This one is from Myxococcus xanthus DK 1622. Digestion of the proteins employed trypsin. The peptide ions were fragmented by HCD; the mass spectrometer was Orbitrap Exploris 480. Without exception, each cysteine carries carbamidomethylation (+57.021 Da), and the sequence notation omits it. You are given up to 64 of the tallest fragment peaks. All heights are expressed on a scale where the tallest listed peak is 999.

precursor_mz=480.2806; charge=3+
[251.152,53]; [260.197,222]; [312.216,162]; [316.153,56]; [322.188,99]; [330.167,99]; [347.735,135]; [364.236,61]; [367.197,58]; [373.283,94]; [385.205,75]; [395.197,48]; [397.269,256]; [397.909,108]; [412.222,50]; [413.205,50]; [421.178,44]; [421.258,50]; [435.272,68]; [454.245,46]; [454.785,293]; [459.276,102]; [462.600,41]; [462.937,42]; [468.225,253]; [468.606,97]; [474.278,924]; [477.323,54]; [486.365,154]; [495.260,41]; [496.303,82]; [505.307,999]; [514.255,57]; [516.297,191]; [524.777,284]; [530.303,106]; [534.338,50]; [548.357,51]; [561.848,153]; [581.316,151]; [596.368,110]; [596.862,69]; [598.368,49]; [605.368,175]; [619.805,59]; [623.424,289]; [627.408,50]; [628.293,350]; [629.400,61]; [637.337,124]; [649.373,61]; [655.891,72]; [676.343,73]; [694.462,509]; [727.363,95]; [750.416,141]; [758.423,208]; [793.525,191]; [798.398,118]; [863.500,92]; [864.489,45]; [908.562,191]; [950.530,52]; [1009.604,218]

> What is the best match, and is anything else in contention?
QTSLTDVAHLIIK
Confidence: confident, 99%

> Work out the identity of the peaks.
y9++ 505.307 | parent-H2O+++ 474.278 | y6+ 694.462 | b6-H2O+ 628.293 | y8++ 454.785 | y5+ 623.424 | b10-H2O++ 524.777 | y7++ 397.269 | b9-H2O++ 468.225 | y2+ 260.197 | y9+ 1009.604 | y8+ 908.562 | y7+ 793.525 | y11++ 605.368 | y5++ 312.216 | y4+ 486.365 | y10++ 561.848 | b11-H2O++ 581.316 | y6++ 347.735 | b8-H2O+ 798.398 | y11-H2O++ 596.368 | int. LTD 330.167 | int. AHL 322.188 | b7-H2O+ 727.363 | y3+ 373.283 | y9-H2O++ 496.303 | y12++ 655.891 | int. AHLI 435.272 | int. HLI 364.236 | b5-NH3+ 514.255 | int. TDV 316.153 | int. HLII 477.323 | int. HL 251.152 | int. VAHL 421.258 | b4-H2O+ 412.222 | b4-NH3+ 413.205

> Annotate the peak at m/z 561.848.
The identity of the m/z 561.848 peak is y10++: the last 10 residues (LTDVAHLIIK), charge 2+.